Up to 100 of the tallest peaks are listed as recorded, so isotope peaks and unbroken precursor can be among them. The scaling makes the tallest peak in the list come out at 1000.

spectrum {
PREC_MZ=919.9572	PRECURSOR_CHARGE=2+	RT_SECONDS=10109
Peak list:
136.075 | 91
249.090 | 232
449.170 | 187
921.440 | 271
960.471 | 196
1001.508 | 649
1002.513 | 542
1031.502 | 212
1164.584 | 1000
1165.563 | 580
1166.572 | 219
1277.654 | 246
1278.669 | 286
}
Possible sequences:
#1 M(ox)TAELIYPVAIEEGMR [fairly high]
Modifications: oxidation on M1
Precursor error: +2.4 ppm
Bonds covered: 4 of 15
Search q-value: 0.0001
Ion assignments: immonium Y 136.075 | b2 249.090 | b4 449.170 | y9 1001.508 | y9 M+1 1002.513 | y11 1277.654

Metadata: Recorded for this sample: organism: Thalassiosira pseudonana; strain: CCMP1335; material: whole cells; treatment: zinc added (no cobalt); time: log phase; medium: EDTA-buffered trace metal seawater medium. The sample was digested using trypsin. Analysis was carried out on Q Exactive.